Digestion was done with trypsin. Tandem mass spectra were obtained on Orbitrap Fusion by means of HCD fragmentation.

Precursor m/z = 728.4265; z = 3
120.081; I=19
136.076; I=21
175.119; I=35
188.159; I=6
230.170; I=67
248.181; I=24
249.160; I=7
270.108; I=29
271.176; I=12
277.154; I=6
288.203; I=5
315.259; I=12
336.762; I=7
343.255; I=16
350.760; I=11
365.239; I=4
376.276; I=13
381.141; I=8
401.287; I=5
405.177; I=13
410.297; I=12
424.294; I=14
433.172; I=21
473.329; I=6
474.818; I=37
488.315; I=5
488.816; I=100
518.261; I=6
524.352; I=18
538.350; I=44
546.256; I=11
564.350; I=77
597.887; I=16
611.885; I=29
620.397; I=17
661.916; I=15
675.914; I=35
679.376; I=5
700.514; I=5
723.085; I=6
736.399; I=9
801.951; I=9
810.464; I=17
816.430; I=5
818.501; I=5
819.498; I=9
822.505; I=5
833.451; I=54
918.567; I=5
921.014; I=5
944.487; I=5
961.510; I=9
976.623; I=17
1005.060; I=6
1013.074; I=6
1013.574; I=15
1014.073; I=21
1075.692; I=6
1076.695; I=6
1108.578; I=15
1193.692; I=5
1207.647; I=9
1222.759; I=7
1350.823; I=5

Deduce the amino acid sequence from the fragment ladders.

For the precursor at m/z 728.4265 in charge state 3+, the neutral mass is 2182.258 Da.

The y ladder begins at 19.018 (water plus a proton) and is read from the C-terminus:
y1 175.119: +156.101 = R
y2 288.203: +113.084 = L/I
y3 401.287: +113.084 = L/I
y4 564.350: +163.063 = Y
y5 679.376: +115.026 = D
y6 736.399: +57.023 = G
y7 833.451: +97.052 = P
y8 961.510: +128.059 = Q
y9 1108.578: +147.068 = F
y10 1207.647: +99.069 = V
Gap from the last y ion to MH+: 975.62 = a gap of unknown composition

b-ion series, N-terminus onward, starting at 1.007 (a proton):
b1 343.255: +342.248 = L/I with the terminal +229.16
b2 700.514: +357.259 = K(+229.16)
b4 976.623: +276.109 = a gap that fits E + F (order open)
b5 1075.692: +99.069 = V
b6 1222.759: +147.067 = F
b7 1350.823: +128.064 = Q

These singly charged ions give only part of the sequence: [+229.1629]-LK[+229.1629][276.109]VFQPGDYLLR. Read L as L or I.

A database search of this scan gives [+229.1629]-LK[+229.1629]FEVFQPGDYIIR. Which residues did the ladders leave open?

276.109 = FE (calculated 276.111)
Its calculated mass is 2182.256 Da, and the precursor gives 2182.258.

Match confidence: very strong
Matched peaks: {"imm(F)": 120.081, "imm(Y)": 136.076, "y1": 175.119, "cleaved tag": 230.170, "internal YI-CO": 249.160, "internal PGD": 270.108, "y2-NH3": 271.176, "internal YI": 277.154, "y2": 288.203, "a1": 315.259, "b1": 343.255, "b2 2+": 350.760, "y3": 401.287, "b3 2+": 424.294, "internal PGDY": 433.172, "b4 2+": 488.816, "b5 2+": 538.350, "internal PGDYI": 546.256, "y4": 564.350, "b6 2+": 611.885, "b7 2+": 675.914, "y5": 679.376, "b2": 700.514, "y6": 736.399, "b10-NH3 2+": 801.951, "b10 2+": 810.464, "y7-NH3": 816.430, "y7": 833.451, "y13 2+": 921.014, "y8-NH3": 944.487, "y8": 961.510, "b4": 976.623, "b5": 1075.692, "b5 iso1": 1076.695, "y9": 1108.578, "y10": 1207.647, "b6": 1222.759, "b7": 1350.823}